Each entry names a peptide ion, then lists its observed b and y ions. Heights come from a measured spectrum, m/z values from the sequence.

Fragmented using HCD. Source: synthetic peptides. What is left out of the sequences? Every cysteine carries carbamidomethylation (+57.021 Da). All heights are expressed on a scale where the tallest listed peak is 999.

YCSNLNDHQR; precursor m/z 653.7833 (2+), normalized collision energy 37
1. 1143.50|143 = y9
2. 983.47|999 = y8
3. 896.43|279 = y7
4. 782.39|299 = y6
5. 669.31|484 = y5
6. 572.25|115 = y9^2
7. 555.26|185 = y4
8. 492.24|26 = y8^2
9. 440.24|831 = y3
10. 411.13|19 = b3
11. 391.70|20 = y6^2
12. 324.10|260 = b2
13. 303.18|191 = y2
14. 175.12|232 = y1

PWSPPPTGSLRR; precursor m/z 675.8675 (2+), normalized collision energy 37
1. 1067.60|208 = y10
2. 980.56|330 = y9
3. 883.51|293 = y8
4. 786.46|195 = y7
5. 627.34|94 = y11^2
6. 534.30|400 = y10^2
7. 490.79|999 = y9^2
8. 442.26|646 = y8^2
9. 393.73|175 = y7^2
10. 371.17|220 = b3
11. 284.14|441 = b2
12. 175.12|518 = y1

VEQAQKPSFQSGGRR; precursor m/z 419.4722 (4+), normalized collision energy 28
1. 991.51|6 = y9
2. 660.35|158 = y6
3. 659.85|236 = y12^2
4. 624.33|165 = y11^2
5. 560.30|217 = y10^2
6. 556.27|8 = b5
7. 532.30|28 = y5
8. 525.94|351 = y14^3
9. 508.26|8 = b9^2
10. 496.26|999 = y9^2
11. 482.92|201 = y13^3
12. 447.73|68 = y8^2
13. 445.26|11 = y4
14. 440.24|149 = y12^3
15. 428.21|11 = b4
16. 416.56|14 = y11^3
17. 404.21|28 = y7^2
18. 373.87|35 = y10^3
19. 357.18|23 = b3
20. 331.17|50 = y9^3
21. 330.68|23 = y6^2
22. 266.65|10 = y5^2
23. 229.12|137 = b2
24. 175.12|31 = y1

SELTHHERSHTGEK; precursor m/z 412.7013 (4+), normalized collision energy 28
1. 659.82|221 = y11^2
2. 609.29|458 = y10^2
3. 540.76|432 = y9^2
4. 520.92|207 = y13^3
5. 477.91|999 = y12^3
6. 472.23|270 = y8^2
7. 440.21|384 = y11^3
8. 407.71|151 = y7^2
9. 406.53|461 = y10^3
10. 360.84|154 = y9^3
11. 333.18|62 = y3
12. 217.08|307 = b2
13. 147.11|226 = y1

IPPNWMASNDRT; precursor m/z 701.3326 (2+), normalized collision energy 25
1. 1191.52|335 = y10
2. 1126.50|8 = b10
3. 1094.47|9 = y9
4. 980.43|30 = y8
5. 810.40|8 = b7
6. 794.35|56 = y7
7. 663.31|29 = y6
8. 644.79|999 = y11^2
9. 608.32|27 = b5
10. 596.26|128 = y10^2
11. 592.27|22 = y5
12. 422.24|6 = b4
13. 308.20|10 = b3
14. 276.17|16 = y2
15. 211.14|149 = b2

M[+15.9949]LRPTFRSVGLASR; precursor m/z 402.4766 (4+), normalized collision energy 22
1. 637.86|280 = b11^2
2. 595.84|121 = y11^2
3. 581.31|970 = b10^2
4. 552.80|65 = b9^2
5. 547.31|100 = y10^2
6. 503.29|96 = y5
7. 496.79|112 = y9^2
8. 487.29|491 = y13^3
9. 449.59|321 = y12^3
10. 446.27|74 = y4
11. 423.25|32 = y8^2
12. 417.23|46 = b3
13. 397.56|74 = y11^3
14. 387.88|75 = b10^3
15. 368.87|21 = b9^3
16. 333.19|999 = y3
17. 262.15|400 = y2
18. 261.13|9 = b2
19. 223.64|62 = y4^2
20. 209.12|23 = b3^2
21. 175.12|101 = y1
22. 167.10|134 = y3^2